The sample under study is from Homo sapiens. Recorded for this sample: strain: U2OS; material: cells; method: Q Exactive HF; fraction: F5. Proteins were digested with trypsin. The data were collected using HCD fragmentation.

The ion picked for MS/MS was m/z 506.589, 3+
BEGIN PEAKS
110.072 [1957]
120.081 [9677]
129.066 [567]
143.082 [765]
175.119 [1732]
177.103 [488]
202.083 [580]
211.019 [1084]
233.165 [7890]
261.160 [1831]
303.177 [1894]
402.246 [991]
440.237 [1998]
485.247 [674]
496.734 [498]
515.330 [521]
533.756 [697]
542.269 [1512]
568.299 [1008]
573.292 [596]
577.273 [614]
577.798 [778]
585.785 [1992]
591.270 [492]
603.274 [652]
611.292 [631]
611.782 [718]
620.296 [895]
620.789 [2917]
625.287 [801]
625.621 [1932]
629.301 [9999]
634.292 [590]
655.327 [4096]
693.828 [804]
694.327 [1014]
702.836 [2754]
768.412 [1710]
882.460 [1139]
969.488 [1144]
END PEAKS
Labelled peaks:
175.119  y(1)
303.177  y(2)
440.237  y(3)
568.299  y(4)
655.327  y(5)
768.412  y(6)
882.460  y(7)
969.488  y(8)
485.247  y(8)^2
542.269  y(9)^2
585.785  y(10)^2
629.301  y(11)^2
702.836  y(12)^2
261.160  b(2)
533.756  y(9)-NH3^2
577.273  y(10)-NH3^2
620.296  y(11)-H2O^2
620.789  y(11)-NH3^2
693.828  y(12)-H2O^2
694.327  y(12)-NH3^2
233.165  a(2)
202.083  internal SN
110.072  H immonium
120.081  F immonium
Peptide call: LFSSNSNLSQHQR - high, 99%
Elemental formula: C63H100N22O22; Theoretical neutral mass: 1516.7383 Da; Bonds covered: 12 of 12; Protein's organism: Homo sapiens